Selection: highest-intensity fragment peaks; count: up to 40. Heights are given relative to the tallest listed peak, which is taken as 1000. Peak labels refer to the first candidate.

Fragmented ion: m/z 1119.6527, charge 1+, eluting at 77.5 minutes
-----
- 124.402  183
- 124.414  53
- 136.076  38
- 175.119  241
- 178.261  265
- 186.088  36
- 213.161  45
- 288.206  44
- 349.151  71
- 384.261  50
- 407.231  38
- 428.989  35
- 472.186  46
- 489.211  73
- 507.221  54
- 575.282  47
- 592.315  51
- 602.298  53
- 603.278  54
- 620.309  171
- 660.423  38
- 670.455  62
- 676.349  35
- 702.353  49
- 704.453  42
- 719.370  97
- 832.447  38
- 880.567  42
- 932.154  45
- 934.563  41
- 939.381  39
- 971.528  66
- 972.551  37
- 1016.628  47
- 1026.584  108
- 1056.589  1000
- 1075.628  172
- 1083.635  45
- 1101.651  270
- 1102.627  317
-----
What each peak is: [(175.119, "y1 +R"), (288.206, "y2 +L"), (670.455, "y6"), (934.563, "y8 +YT"), (186.088, "b2 +NA"), (349.151, "b3 +Y"), (507.221, "b5 +TG"), (620.309, "b6 +I"), (719.370, "b7 +V"), (832.447, "b8 +L"), (489.211, "b5-H2O"), (602.298, "b6-H2O"), (603.278, "b6-NH3"), (702.353, "b7-NH3"), (1101.651, "precursor-H2O"), (1102.627, "precursor-NH3"), (213.161, "internal IV"), (136.076, "Imm-Y")]
Match: NAYTGIVLLR - 0.99
Modifications: none; Chemical formula: C51H86N14O14; Share of listed intensity explained: 41%; Bonds covered: 8 of 9; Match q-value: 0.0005; Protein: Ribonuclease P/MRP protein subunit POP5 (POP5, Q969H6); Location: 59-68; Taxon: Homo sapiens; Residues whose order the peaks leave open: N1-A2

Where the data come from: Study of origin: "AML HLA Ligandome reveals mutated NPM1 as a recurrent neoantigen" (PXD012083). Source species: Homo sapiens. No protease digestion was performed before the peptides were measured. Fragmented by HCD.